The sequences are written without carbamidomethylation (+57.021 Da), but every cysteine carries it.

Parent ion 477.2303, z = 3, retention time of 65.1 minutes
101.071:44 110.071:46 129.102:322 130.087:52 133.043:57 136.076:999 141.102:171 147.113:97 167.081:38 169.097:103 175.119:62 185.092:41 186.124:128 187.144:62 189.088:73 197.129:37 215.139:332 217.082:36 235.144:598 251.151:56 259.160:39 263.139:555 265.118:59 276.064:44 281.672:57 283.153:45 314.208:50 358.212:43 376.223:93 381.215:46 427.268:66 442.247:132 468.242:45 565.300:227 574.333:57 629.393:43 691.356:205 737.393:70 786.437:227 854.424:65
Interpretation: GKQIYCDPSYAK
P(correct): 0.99
PTMs: only the fixed ones
Monoisotopic mass: 1428.6708 Da
Error: -1.2 ppm
Cleavages seen: 6 of 11
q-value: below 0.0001
Protein match: Rab GDP dissociation inhibitor (gdi-1, Q2V4S2)
Organism: Caenorhabditis elegans
Measured neutral mass: 1428.669 Da
Peak assignments:
- imm(Q), 101.07
- y1-H2O, 129.10
- y1-NH3, 130.09
- imm(C(cam)), 133.04
- imm(Y), 136.08
- y1, 147.11
- b2-NH3, 169.10
- b2, 186.12
- y5(2+), 283.15
- y3, 381.22
- b4, 427.27
- y4, 468.24
- y5, 565.30

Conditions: Biological source: Caenorhabditis elegans. Experimental condition: material: whole animals, neuronal proteins labelled by TurboID; genotype: pan-neuronal pkc-1(A160E) gain of function; pan-neuronal TurboID; time: young adult; extract: streptavidin-enriched proteins, total peptides. Cleaved with trypsin. Peptides were fragmented with HCD and the spectra were recorded on Q Exactive HF.